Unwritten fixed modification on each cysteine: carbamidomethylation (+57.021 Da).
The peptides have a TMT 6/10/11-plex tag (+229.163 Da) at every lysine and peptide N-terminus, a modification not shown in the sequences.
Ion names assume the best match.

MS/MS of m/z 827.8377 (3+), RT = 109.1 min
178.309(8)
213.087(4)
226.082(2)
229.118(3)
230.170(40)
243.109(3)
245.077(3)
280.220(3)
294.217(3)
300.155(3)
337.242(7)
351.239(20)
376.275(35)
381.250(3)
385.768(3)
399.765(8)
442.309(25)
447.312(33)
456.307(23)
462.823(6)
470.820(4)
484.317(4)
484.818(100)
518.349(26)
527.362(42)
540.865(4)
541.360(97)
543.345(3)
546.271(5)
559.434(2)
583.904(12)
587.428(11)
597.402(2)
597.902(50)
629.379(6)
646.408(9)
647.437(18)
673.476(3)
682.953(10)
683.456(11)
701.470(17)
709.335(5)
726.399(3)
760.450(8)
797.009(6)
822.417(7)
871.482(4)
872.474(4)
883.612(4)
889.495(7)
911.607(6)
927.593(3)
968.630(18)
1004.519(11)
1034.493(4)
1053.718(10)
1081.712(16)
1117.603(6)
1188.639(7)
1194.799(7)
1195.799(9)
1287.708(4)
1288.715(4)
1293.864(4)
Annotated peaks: 229.118: int LD, 230.170: tag ion, 243.109: int NQ, 245.077: int DE, 294.217: b1++, 300.155: int ALD, 351.239: b2++, 376.275: y1+, 381.250: int PLGL, 399.765: b3++, 447.312: y2+, 456.307: b4++, 484.818: b5++, 518.349: y3+, 541.360: b6++, 559.434: a1+, 587.428: b1+, 597.902: b7++, 629.379: y4-NH3+, 646.408: y4+, 647.437: b8++, 673.476: a2+, 682.953: b9++, 683.456: b2-H2O+, 701.470: b2+, 760.450: y5+, 797.009: b11++, 871.482: y6-H2O+, 872.474: y6-NH3+, 883.612: a4+, 889.495: y6+, 911.607: b4+, 968.630: b5+, 1004.519: y7+, 1053.718: a6+, 1081.712: b6+, 1117.603: y8+, 1188.639: y9+, 1194.799: b7+, 1195.799: b7+ isotope, 1287.708: y10+, 1288.715: y10+ isotope, 1293.864: b8+
What it could be:
#1 KNPLGLIVALDENQAAK, 99%
Modified residues: only the fixed ones
Precursor error: -0.9 ppm
Matched intensity: 81%
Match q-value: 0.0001
Protein match: Sucrase-isomaltase, intestinal (Sis, F8VQM5)
Residues: 801-817
Organism: Mus musculus
Order not fixed by the main ion series: none

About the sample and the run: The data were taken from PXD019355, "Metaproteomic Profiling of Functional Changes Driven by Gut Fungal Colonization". organism=Mus musculus. Proteolysis: trypsin. Setup: Orbitrap Fusion Lumos, HCD.